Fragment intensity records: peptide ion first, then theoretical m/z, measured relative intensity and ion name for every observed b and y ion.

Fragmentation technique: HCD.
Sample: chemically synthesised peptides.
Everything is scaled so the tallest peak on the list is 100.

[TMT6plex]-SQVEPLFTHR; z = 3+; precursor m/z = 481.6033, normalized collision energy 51
175.119:37 [y1] 312.178:6 [y2] 317.202:60 [b1] 413.226:7 [y3] 445.261:100 [b2] 544.329:17 [b3] 560.294:9 [y4] 673.372:13 [b4] 770.431:4 [y6]

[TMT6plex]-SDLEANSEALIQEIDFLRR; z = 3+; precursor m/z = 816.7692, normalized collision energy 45
175.119:57 [y1] 222.656:1 [y3^2] 296.190:26 [y4^2] 317.202:7 [b1] 331.220:2 [y2] 353.703:1 [y5^2] 410.245:5 [y6^2] 432.229:63 [b2] 444.304:2 [y3] 474.767:1 [y7^2]
538.796:1 [y8^2] 545.313:41 [b3] 591.373:10 [y4] 674.356:100 [b4] 706.399:2 [y5] 745.393:56 [b5] 819.484:2 [y6] 859.436:34 [b6] 946.468:17 [b7] 948.526:2 [y7]
1075.510:23 [b8] 1146.548:17 [b9] 1189.669:1 [y9] 1259.632:3 [b10]

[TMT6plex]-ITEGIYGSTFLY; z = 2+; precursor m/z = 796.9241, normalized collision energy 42
182.081:4 [y1] 295.165:3 [y2] 343.254:13 [b1] 444.302:7 [b2] 573.345:15 [b3] 630.366:75 [b4] 743.450:100 [b5] 906.513:21 [b6] 963.535:16 [b7] 1050.567:8 [b8]
1151.615:3 [b9]

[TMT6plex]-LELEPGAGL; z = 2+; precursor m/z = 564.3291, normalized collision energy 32
132.102:15 [y1] 189.123:30 [y2] 260.160:4 [y3] 317.182:3 [y4] 343.254:5 [b1] 414.235:46 [y5] 472.297:15 [b2] 585.381:23 [b3] 714.424:100 [b4] 811.476:1 [b5]
868.498:24 [b6] 939.535:18 [b7] 996.556:6 [b8]